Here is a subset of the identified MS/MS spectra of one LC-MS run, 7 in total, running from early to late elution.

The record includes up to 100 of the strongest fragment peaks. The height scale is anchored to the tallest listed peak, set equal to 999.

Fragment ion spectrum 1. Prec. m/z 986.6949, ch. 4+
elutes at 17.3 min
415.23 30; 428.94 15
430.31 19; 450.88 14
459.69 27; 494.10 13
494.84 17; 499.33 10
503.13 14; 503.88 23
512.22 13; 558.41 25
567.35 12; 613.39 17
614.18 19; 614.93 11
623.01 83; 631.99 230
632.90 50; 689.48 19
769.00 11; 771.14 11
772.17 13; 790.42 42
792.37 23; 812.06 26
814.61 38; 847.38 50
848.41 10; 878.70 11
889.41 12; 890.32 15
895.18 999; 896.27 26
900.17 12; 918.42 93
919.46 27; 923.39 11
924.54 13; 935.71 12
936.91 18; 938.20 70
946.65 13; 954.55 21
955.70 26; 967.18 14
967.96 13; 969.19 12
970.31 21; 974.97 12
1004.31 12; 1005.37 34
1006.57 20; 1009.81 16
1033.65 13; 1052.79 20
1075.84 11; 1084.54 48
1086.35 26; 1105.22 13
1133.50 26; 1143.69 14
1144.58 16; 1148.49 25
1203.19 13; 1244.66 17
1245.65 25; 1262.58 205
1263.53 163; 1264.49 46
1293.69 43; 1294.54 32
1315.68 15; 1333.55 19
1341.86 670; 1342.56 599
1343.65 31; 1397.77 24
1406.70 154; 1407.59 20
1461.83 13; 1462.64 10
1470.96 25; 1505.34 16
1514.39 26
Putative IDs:
1. (+229.16)-EASDGTGASQEPPTTDSQEAQSPGHSSAGQEGEDTLR - almost certain, 99%
Annotated peaks: 814.61 y16++ | 1341.86 y26++ | 895.18 y26+++ | 790.42 b6+ | 847.38 b7+ | 918.42 b8+ | 1005.37 b9+ | 1133.50 b10+ | 1262.58 b11+ | 1470.96 b28++ | 1245.65 b11-NH3+ | 623.01 b11-H2O++ | 1342.56 b12-NH3+ | 631.99 b11++ or b4+ | 848.41 b7+ 13C | 919.46 b8+ 13C | 1263.53 b11+ 13C | 1343.65 b12-NH3+ 13C

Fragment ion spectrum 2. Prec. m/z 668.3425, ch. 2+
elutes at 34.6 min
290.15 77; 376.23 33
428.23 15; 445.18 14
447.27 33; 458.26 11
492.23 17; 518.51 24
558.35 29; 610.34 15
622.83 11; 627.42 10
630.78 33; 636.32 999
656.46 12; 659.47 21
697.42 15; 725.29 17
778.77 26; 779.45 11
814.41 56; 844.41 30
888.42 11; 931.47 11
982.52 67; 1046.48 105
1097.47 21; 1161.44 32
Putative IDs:
1. (+229.16)-M(+15.99)DNVLIDDR - highly likely, 90%
Annotated peaks: 290.15 y2+ | 844.41 y7+ | 492.23 b2+ | 931.47 b6+ | 1046.48 b7+ | 1161.44 b8+ | 659.47 parent-H2O++

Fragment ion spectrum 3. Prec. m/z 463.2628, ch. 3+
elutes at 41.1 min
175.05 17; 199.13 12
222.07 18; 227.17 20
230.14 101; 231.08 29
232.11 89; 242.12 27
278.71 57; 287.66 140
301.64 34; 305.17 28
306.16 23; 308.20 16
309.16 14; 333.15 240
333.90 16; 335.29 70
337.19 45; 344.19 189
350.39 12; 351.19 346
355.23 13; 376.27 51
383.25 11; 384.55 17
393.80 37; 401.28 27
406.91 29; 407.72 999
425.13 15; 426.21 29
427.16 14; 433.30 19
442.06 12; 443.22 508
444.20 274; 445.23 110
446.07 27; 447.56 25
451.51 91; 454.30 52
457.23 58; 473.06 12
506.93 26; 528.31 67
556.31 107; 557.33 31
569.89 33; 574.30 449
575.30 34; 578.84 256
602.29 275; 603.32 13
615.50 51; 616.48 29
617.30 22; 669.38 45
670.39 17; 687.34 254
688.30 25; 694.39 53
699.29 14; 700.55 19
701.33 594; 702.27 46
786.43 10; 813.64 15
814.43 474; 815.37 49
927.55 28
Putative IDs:
1. (+229.16)-DQEVLLQTGR - almost certain, 99%
Annotated peaks: 232.11 y2+ | 333.15 y3+ | 287.66 y5++ | 687.34 y6+ | 344.19 y6++ | 786.43 y7+ | 393.80 y7++ | 602.29 b3+ | 701.33 b4+ | 351.19 b4++ | 814.43 b5+ | 407.72 b5++ | 927.55 b6+ | 528.31 b7++ | 578.84 b8++ | 443.22 y4-H2O+ | 556.31 y5-H2O+ | 669.38 y6-H2O+ | 574.30 y5+ or a3+ | 557.33 y5-H2O+ 13C | 603.32 b3+ 13C | 670.39 y6-H2O+ 13C | 688.30 y6+ 13C | 702.27 b4+ 13C | 815.37 b5+ 13C

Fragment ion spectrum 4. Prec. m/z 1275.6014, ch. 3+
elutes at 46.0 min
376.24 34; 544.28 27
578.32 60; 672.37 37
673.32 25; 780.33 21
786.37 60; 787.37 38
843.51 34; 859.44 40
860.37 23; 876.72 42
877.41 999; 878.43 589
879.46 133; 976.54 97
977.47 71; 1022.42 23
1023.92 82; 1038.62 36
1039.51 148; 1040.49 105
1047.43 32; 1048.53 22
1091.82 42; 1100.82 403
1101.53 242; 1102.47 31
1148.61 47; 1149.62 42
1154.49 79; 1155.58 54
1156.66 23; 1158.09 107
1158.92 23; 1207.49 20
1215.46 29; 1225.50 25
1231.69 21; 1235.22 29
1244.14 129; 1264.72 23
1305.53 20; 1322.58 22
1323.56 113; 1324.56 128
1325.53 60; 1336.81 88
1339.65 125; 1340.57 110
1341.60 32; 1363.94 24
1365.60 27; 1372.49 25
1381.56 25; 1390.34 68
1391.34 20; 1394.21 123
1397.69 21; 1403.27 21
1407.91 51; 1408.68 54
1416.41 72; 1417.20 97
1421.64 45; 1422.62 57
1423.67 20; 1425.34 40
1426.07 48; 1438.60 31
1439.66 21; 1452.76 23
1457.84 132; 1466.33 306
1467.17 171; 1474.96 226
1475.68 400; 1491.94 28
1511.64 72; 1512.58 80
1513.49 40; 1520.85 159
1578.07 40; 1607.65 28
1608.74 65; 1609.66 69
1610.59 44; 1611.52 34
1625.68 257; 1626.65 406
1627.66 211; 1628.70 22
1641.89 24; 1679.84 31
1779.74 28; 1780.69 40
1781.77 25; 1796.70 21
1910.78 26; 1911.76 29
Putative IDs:
1. (+229.16)-NAEQNGPVDGQGDNPGPQAAEQGTDTAVPSDSDK(+229.16) - almost certain, 99%
Annotated peaks: 376.24 y1+ | 578.32 y3+ | 780.33 y5+ | 877.41 y6+ | 976.54 y7+ | 1047.43 y8+ | 1148.61 y9+ | 1421.64 y12+ | 1023.92 y18++ | 1100.82 y20++ | 544.28 b3+ | 672.37 b4+ | 786.37 b5+ | 843.51 b6+ | 1039.51 b8+ | 1154.49 b9+ | 1339.65 b11+ | 1511.64 b13+ | 1625.68 b14+ | 1779.74 b16+ | 1038.62 b19++ | 1474.96 b28++ | 859.44 y6-H2O+ | 1322.58 b11-NH3+ | 1607.65 b14-H2O+ | 1608.74 b14-NH3+ | 787.37 b5+ 13C | 878.43 y6+ 13C | 977.47 y7+ 13C | 1040.49 b8+ 13C | 1048.53 y8+ 13C | 1149.62 y9+ 13C | 1155.58 b9+ 13C | 1340.57 b11+ 13C | 1512.58 b13+ 13C | 1609.66 b14-NH3+ 13C

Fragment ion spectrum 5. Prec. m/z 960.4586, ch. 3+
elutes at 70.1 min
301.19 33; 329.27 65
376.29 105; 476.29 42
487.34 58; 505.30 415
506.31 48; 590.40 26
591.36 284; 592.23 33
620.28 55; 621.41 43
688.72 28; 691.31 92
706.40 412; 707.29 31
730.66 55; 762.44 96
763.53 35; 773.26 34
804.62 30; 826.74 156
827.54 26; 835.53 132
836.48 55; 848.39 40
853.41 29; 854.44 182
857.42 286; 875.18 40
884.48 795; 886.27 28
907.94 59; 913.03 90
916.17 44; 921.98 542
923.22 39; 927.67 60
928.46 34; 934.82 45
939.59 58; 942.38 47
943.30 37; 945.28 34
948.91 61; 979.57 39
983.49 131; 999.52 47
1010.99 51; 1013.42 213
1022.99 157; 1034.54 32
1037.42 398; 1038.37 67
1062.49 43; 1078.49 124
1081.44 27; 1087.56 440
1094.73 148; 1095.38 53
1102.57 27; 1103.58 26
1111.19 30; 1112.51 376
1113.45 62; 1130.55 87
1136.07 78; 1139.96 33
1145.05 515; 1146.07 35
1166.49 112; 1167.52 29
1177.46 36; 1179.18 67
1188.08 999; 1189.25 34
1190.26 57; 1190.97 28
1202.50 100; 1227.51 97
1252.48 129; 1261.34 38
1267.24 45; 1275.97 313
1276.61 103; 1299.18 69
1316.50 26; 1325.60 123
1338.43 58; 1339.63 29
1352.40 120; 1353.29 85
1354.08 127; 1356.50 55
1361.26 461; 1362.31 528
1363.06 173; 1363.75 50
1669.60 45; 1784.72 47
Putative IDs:
1. (+229.16)-VFDDESDEK(+229.16)EDEEYADEK(+229.16) - almost certain, 99%
Annotated peaks: 376.29 y1+ | 505.30 y2+ | 620.28 y3+ | 691.31 y4+ | 854.44 y5+ | 983.49 y6+ | 1112.51 y7+ | 1227.51 y8+ | 1356.50 y9+ | 857.42 y10++ | 921.98 y11++ | 979.57 y12++ | 1022.99 y13++ | 1087.56 y14++ | 1145.05 y15++ | 1202.50 y16++ | 1275.97 y17++ | 329.27 b1+ | 476.29 b2+ | 591.36 b3+ | 706.40 b4+ | 835.53 b5+ | 1037.42 b7+ | 1166.49 b8+ | 762.44 b9++ | 826.74 b10++ | 884.48 b11++ | 948.91 b12++ | 1013.42 b13++ | 1130.55 b15++ | 1188.08 b16++ | 1252.48 b17++ | 487.34 y2-H2O+ | 913.03 y11-H2O++ | 1078.49 y14-H2O++ | 301.19 a1+ | 506.31 y2+ 13C | 592.23 b3+ 13C | 707.29 b4+ 13C | 1038.37 b7+ 13C | 1113.45 y7+ 13C | 1167.52 b8+ 13C

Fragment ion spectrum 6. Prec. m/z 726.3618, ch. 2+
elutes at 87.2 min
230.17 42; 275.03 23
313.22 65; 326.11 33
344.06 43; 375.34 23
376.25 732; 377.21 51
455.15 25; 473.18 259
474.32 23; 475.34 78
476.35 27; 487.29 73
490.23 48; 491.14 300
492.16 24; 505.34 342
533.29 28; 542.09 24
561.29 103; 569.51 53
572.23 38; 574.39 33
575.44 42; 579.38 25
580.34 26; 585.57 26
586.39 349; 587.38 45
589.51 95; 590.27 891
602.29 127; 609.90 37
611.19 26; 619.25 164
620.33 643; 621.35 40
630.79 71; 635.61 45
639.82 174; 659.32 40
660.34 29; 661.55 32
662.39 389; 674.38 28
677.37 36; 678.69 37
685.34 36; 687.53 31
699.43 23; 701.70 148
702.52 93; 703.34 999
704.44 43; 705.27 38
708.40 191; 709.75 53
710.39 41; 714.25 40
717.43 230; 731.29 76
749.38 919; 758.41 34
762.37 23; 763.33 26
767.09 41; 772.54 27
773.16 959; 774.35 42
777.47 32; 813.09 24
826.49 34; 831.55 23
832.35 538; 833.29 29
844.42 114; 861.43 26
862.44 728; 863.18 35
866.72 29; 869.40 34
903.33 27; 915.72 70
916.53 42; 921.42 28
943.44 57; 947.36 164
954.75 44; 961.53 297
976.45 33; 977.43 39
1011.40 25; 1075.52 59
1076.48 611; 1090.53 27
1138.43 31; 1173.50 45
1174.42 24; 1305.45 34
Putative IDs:
1. (+42.01)-MTSEVIEDEK(+229.16) - almost certain, 99%
Annotated peaks: 376.25 y1+ | 505.34 y2+ | 620.33 y3+ | 749.38 y4+ | 862.44 y5+ | 961.53 y6+ | 1090.53 y7+ | 589.51 y8++ | 639.82 y9++ | 275.03 b2+ | 491.14 b4+ | 590.27 b5+ | 703.34 b6+ | 832.35 b7+ | 947.36 b8+ | 1076.48 b9+ | 487.29 y2-H2O+ | 602.29 y3-H2O+ | 844.42 y5-H2O+ | 943.44 y6-H2O+ | 344.06 b3-H2O+ | 473.18 b4-H2O+ | 572.23 b5-H2O+ | 685.34 b6-H2O+ | 717.43 parent-H2O++ | 377.21 y1+ 13C | 474.32 b4-H2O+ 13C | 492.16 b4+ 13C | 621.35 y3+ 13C | 704.44 b6+ 13C | 833.29 b7+ 13C

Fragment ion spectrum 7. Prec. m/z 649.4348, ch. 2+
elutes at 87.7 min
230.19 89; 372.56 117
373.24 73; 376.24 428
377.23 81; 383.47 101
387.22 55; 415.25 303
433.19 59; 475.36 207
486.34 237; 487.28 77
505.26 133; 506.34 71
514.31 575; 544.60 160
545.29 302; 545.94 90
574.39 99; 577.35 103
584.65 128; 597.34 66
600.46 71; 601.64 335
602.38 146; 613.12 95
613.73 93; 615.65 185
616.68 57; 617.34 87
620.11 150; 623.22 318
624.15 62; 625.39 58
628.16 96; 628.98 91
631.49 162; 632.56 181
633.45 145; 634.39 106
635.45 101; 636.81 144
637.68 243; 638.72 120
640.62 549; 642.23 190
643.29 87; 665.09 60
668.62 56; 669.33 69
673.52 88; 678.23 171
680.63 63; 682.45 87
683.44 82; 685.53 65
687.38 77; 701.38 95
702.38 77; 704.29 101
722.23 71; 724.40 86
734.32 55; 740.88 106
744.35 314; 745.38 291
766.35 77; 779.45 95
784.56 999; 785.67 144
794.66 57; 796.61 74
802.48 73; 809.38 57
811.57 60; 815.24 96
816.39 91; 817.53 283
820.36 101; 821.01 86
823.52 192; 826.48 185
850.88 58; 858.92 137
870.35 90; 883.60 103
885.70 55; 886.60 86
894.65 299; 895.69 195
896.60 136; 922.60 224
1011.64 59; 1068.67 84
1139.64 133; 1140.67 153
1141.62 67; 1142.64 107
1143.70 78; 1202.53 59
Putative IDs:
1. (+229.16)-GQVPLVVK(+229.16) - almost certain, 99%
Annotated peaks: 376.24 y1+ | 475.36 y2+ | 574.39 y3+ | 687.38 y4+ | 784.56 y5+ | 883.60 y6+ | 1011.64 y7+ | 415.25 b2+ | 514.31 b3+ | 724.40 b5+ | 823.52 b6+ | 922.60 b7+ | 387.22 a2+ | 486.34 a3+ | 640.62 parent-H2O++ | 377.23 y1+ 13C | 785.67 y5+ 13C

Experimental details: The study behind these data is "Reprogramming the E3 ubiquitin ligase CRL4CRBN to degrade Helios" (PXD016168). Sample from Homo sapiens. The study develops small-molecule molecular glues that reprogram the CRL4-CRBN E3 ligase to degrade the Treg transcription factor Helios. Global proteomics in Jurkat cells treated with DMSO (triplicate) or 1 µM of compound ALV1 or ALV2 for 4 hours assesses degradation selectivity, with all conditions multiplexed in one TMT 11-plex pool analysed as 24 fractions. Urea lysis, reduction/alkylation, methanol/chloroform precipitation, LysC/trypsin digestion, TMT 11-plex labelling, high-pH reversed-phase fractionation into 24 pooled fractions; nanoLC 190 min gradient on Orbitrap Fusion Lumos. Sample details: run type: fraction series; strain: Jurkat; material: cells; health: T-cell acute lymphoblastic leukemia cell line; time: 4 hours; tmt channels: vehicle (DMSO) x3, ALV1 1 µM, ALV2 1 µM; fraction: 1. Peptides were produced with trypsin as the protease. Run on Orbitrap Fusion Lumos, fragmented with CID. Fragment tolerance: 0.5 m/z.